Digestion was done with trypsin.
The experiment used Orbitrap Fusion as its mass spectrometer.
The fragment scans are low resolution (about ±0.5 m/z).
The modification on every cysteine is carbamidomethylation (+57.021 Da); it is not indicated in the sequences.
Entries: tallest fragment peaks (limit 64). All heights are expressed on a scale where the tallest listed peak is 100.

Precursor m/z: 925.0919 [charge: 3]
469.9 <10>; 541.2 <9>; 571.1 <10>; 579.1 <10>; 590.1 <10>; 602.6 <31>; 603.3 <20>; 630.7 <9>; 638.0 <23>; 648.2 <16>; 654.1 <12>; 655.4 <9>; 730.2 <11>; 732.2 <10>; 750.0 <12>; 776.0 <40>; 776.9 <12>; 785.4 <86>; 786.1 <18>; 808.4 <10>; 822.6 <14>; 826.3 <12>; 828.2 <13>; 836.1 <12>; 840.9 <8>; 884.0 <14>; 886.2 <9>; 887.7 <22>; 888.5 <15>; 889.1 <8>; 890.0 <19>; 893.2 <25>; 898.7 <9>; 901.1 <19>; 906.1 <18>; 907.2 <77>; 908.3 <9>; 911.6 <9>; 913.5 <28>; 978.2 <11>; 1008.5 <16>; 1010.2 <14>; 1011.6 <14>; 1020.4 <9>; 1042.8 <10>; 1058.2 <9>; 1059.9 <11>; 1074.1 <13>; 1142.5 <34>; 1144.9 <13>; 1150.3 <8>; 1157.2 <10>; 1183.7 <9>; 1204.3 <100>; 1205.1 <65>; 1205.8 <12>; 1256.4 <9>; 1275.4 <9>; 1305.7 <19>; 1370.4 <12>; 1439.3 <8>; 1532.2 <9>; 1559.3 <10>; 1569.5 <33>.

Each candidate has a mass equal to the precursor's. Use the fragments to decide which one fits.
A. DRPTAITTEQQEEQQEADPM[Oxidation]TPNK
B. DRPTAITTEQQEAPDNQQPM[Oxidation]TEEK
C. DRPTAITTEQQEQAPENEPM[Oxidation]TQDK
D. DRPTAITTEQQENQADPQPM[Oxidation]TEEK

The answer is C. Per candidate, the matched b and y ions number 10 for A, 8 for B, 18 for C and 7 for D.

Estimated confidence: firm
Annotation: {"b4": 469.9, "b5": 541.2, "y10^2": 602.6, "y5": 638.0, "b6": 654.1, "b13^2": 750.0, "b14^2": 785.4, "b16^2": 898.7, "y8": 978.2, "y17^2": 1010.2, "b20^2": 1142.5, "y10": 1204.3, "y10 isotope": 1205.1, "b22^2": 1256.4, "y11": 1275.4, "b12": 1370.4, "b14": 1569.5}